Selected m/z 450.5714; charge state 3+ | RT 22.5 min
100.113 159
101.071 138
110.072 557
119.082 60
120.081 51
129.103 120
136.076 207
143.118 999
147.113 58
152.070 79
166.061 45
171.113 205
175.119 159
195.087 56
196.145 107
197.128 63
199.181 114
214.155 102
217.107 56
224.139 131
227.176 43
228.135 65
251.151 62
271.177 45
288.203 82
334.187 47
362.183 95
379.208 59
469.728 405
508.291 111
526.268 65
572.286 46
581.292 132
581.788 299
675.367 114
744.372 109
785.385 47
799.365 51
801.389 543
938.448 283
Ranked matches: no reliable match
Neutral mass: 1348.692 Da

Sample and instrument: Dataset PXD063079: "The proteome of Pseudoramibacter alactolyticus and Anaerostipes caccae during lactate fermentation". The study covers Anaerostipes caccae and Pseudoramibacter alactolyticus. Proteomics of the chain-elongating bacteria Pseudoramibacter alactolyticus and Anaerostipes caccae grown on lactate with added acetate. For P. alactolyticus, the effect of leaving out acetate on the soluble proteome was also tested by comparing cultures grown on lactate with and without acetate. Conditions of this sample: material: cells; time: mid-exponential phase. The peptides result from digestion with trypsin. MS/MS on Q Exactive, fragmentation by HCD.